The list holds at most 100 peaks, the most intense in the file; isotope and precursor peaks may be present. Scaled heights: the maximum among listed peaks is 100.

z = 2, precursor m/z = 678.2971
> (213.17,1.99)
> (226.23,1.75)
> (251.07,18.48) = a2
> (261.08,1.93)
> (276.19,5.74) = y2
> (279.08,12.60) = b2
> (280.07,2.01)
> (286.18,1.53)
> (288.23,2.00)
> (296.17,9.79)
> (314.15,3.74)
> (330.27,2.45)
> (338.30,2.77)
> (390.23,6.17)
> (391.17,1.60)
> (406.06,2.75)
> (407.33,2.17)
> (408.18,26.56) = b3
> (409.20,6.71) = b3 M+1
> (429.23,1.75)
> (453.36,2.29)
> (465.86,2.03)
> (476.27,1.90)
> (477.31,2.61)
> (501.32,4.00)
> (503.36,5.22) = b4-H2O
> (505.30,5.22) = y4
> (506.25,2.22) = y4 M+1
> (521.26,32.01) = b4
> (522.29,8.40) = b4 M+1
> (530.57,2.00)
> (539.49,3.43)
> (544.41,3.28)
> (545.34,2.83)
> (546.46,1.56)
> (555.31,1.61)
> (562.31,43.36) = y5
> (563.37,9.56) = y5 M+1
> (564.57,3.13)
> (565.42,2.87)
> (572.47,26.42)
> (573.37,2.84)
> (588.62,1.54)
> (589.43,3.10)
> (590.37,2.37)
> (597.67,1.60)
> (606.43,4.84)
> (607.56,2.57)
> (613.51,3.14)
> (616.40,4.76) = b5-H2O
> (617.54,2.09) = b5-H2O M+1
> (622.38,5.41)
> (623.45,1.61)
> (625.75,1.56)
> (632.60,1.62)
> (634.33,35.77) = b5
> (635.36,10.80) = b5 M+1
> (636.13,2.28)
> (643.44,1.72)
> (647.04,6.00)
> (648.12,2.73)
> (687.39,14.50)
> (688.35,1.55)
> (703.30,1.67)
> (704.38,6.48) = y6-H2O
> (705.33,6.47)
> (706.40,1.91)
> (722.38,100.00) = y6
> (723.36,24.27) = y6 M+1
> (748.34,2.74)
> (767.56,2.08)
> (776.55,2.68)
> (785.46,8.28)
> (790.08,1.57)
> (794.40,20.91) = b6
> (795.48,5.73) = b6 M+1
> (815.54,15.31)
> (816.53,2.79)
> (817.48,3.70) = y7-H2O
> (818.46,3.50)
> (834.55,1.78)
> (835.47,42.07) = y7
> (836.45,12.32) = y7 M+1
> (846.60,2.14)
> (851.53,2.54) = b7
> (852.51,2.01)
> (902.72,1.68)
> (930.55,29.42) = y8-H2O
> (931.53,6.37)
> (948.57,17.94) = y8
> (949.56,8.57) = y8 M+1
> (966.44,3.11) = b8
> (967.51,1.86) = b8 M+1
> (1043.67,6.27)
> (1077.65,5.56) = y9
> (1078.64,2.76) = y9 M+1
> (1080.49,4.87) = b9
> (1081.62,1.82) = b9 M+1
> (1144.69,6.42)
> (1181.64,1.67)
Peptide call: DYELLC[+57.0215]GDNTR
Estimated confidence: high, 99%
Runners-up: none in contention
Chemical formula: C55H86N16O22S
Calculated mass: 1354.5823 Da
Explained intensity: 68%
Bond coverage: 8 of 10
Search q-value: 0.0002

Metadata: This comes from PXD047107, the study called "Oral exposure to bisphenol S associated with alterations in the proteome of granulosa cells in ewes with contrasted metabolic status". The sample was obtained from Ovis aries. Sample details: strain: Ile-de-France; material: granulosa cells from preovulatory follicles; fraction: gel band 1. Proteolysis: trypsin. Acquired on LTQ Orbitrap Velos. Fragment m/z values are accurate only to about 0.5.